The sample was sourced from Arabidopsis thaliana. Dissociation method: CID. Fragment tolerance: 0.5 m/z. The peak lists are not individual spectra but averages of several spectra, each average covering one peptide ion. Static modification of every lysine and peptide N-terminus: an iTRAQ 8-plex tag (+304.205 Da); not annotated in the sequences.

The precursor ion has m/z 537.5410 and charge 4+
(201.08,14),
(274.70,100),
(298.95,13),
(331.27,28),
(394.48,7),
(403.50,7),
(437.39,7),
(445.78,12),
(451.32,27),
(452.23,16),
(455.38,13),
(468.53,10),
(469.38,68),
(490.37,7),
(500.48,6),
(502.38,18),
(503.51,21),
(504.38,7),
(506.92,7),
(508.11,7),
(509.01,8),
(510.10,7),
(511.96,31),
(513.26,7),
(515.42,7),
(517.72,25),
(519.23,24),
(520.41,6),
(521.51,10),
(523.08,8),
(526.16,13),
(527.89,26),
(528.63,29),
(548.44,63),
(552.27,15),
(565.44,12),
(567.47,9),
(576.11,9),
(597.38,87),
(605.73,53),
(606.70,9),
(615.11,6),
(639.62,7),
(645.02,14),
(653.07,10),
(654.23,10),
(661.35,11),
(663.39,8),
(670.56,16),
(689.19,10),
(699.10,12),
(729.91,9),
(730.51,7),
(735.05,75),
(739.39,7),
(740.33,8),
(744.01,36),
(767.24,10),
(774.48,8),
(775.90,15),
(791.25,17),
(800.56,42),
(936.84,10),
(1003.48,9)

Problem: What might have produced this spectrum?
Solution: YEPGWWDTFLPK
Reliability: confident, 99%

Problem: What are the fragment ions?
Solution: y2^2 at 274.70, b2 at 597.38, b9-H2O^2 at 735.05, b5^2 at 469.38, y2 at 548.44, y7^2 at 605.73, b10^2 at 800.56, b9^2 at 744.01, y3^2 at 331.27, y1 at 451.32, b8^2 at 670.56, y10^2 at 775.90, y5^2 at 455.38, y8^2 at 699.10, y3 or b8-H2O^2 at 661.35

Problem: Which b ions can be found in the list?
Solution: b2, b5, b8, b9 and b10.

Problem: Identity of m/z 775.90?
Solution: The peak at m/z 775.90 is assigned to y10^2, which represents the last 10 residues (PGWWDTFLPK), charge 2+.

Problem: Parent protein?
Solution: Protein YCF54, chloroplastic (YCF54, Q9LVM3), residues 193 to 204.